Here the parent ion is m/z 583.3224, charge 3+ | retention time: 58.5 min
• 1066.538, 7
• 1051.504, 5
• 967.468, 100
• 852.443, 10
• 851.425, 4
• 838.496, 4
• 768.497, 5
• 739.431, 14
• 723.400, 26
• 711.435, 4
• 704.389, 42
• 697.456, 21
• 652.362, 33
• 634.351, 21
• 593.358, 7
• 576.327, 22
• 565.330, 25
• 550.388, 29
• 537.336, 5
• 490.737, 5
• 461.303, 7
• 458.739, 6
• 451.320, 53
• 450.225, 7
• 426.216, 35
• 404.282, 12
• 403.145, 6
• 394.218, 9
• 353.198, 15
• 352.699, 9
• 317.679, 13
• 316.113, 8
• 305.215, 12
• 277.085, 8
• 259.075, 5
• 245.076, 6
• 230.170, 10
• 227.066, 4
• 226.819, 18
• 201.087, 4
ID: [TMTpro]-VGDQM[Oxidation]EAFVK[TMTpro] (confidence 99%)
Mods: a TMTpro tag on the N-terminus, oxidation on M5 and a TMTpro tag on K10 | Theoretical neutral mass: 1746.9472 Da | Matched intensity: 33% | Source protein: Translation initiation factor IF-2 (infB, Q6MMS6) | Organism: Bdellovibrio bacteriovorus | Stretches of unproven order: none
Marked peaks:
• 1066.538, 7 = ?
• 1051.504, 5 = b7+
• 967.468, 100 = ?
• 852.443, 10 = ?
• 851.425, 4 = b5+
• 838.496, 4 = ?
• 768.497, 5 = y4+
• 739.431, 14 = ?
• 723.400, 26 = ?
• 711.435, 4 = ?
• 704.389, 42 = b4+
• 697.456, 21 = y3+
• 652.362, 33 = ?
• 634.351, 21 = ?
• 593.358, 7 = ?
• 576.327, 22 = b3+
• 565.330, 25 = ?
• 550.388, 29 = y2+
• 537.336, 5 = ?
• 490.737, 5 = ?
• 461.303, 7 = b2+
• 458.739, 6 = ?
• 451.320, 53 = y1+
• 450.225, 7 = ?
• 426.216, 35 = ?
• 404.282, 12 = b1+
• 403.145, 6 = ?
• 394.218, 9 = ?
• 353.198, 15 = ?
• 352.699, 9 = ?
• 317.679, 13 = ?
• 316.113, 8 = ?
• 305.215, 12 = cleaved tag
• 277.085, 8 = ?
• 259.075, 5 = ?
• 245.076, 6 = ?
• 230.170, 10 = ?
• 227.066, 4 = ?
• 226.819, 18 = ?
• 201.087, 4 = ?

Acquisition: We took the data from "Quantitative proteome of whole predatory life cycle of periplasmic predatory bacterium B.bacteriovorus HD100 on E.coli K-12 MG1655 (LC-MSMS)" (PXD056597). Biological source: Bdellovibrio bacteriovorus HD100. The sample: strain: HD100 and K-12 MG1655; material: cell pellet; genotype: wild type; medium: Ca/HEPES buffer. Proteolysis: trypsin. Analysis was carried out on Orbitrap Fusion Lumos.